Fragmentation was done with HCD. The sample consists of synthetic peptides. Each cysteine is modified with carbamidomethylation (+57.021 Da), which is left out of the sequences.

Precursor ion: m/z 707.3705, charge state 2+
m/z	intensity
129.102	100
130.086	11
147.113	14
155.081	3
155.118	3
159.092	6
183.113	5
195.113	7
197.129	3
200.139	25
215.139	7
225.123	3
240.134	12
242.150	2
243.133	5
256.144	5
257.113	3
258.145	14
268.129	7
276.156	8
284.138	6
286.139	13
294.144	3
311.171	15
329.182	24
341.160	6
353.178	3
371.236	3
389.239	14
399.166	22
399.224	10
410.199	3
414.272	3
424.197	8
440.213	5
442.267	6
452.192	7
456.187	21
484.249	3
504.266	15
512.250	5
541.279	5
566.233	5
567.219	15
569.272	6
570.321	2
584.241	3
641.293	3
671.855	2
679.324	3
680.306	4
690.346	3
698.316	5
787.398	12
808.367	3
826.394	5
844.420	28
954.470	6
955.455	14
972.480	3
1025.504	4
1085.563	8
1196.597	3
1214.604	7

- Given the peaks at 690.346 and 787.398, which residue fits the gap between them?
  The match is proline (P): gap 97.052, residue mass 97.053.

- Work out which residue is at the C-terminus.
  Lysine, written K.

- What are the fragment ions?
  y1+ (147.113); y2+ (276.156); y3+ (389.239); y4+ (504.266); y5+ (690.346); y6+ (787.398); y7+ (844.420); y8+ (972.480); y9+ (1085.563); y10+ (1214.604); y11++ (671.855); b2+ (200.139); b3+ (329.182); b4+ (442.267); b5+ (570.321); b9+ (1025.504); y1-H2O+ (129.102); y1-NH3+ (130.086); y2-H2O+ (258.145); y8-H2O+ (954.470); y8-NH3+ (955.455); y10-H2O+ (1196.597); b2-NH3+ (183.113); b3-H2O+ (311.171); a4+ (414.272); internal GP (155.081); internal EL-CO (215.139); internal EL-H2O (225.123); internal LQ (242.150); internal EL (243.133); internal PW-CO (256.144); internal PW (284.138); internal GPW (341.160); internal PWD (399.166); internal GPWD (456.187); internal PWDL (512.250); internal PWDLE (641.293); immonium W (159.092)

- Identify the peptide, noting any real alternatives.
  AKELQGPWDLEK (confident)

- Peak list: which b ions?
  b2, b3, b4, b5 and b9.

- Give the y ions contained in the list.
  y1, y2, y3, y4, y5, y6, y7, y8, y9, y10 and y11.

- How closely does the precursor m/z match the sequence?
  Since the calculated m/z is 707.3723, the error works out to -2.5 ppm.

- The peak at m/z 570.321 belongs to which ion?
  The peak at m/z 570.321 belongs to b5+, i.e. the first 5 residues (AKELQ), charge 1+.